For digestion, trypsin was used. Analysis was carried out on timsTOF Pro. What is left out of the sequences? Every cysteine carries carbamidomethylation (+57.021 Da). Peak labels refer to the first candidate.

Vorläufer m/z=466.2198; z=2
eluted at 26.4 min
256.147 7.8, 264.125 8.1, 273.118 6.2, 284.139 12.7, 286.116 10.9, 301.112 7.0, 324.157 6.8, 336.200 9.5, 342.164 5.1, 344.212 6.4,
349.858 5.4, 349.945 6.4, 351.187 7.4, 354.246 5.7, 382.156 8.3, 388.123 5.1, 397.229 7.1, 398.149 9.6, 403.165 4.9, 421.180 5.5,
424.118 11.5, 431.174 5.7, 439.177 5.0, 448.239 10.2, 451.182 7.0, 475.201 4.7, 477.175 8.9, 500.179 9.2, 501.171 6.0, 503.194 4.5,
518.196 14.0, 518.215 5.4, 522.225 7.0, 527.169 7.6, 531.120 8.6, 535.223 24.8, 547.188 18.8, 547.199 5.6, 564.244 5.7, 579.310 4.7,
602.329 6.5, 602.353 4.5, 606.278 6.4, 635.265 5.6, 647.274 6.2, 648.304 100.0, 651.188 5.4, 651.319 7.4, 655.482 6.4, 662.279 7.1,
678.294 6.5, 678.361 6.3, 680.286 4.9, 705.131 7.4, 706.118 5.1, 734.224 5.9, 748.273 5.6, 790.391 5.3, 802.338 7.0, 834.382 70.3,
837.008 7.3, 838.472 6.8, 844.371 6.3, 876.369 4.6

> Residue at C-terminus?
Arginine, i.e. R.

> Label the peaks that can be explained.
648.30: y5
834.38: y6
535.22: y4
518.20: y4-NH3
284.14: b2
273.12: y2-NH3
421.18: y3
403.17: y3-H2O

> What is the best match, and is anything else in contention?
PWLNMDR (98%)